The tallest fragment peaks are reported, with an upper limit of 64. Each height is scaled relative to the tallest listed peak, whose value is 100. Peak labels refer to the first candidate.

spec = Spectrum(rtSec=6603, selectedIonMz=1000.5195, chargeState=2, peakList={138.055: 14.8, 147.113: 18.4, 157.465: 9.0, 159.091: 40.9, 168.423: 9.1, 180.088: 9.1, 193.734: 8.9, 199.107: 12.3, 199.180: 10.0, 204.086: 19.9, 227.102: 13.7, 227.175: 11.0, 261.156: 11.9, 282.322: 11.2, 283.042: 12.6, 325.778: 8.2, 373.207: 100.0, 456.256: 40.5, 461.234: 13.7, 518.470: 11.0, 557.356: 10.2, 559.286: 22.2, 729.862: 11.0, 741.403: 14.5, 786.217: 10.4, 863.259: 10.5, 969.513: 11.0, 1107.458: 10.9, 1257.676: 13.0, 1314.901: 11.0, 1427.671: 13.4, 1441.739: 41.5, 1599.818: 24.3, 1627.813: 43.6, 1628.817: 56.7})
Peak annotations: y1 at 147.113, imm W at 159.091, internal PE-28 at 199.107, internal PE at 227.102, y3 at 373.207, b4 at 456.256, y4 at 559.286, b6 at 741.403, b8 at 969.513, b13 at 1441.739, a14 at 1599.818, b14 at 1627.813, b14 M+1 at 1628.817
Candidate sequences: {"RLADWVEVQSVSAWPEK": "90%"}
Modified residues: none
Share of listed intensity explained: 64%
Bond coverage: 6 of 16
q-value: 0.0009
Source protein: Cytosolic non-specific dipeptidase (CNDP2, A0A671W6L7)
Protein's organism: Sparus aurata
Measured neutral mass: 1999.024 Da
Order not fixed by the main ion series: R1-D4, W5-V6, E7-V8, Q9-A13, P15-E16

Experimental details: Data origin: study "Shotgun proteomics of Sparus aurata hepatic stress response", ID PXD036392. The sample is from Sparus aurata. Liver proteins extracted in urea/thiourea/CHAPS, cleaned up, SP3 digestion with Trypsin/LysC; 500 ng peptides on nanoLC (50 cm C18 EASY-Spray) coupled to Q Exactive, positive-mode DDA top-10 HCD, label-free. Sample details: material: liver; trial: overcrowding; time: 54 days. Protease for the digest: trypsin. Analysis was carried out on Q Exactive.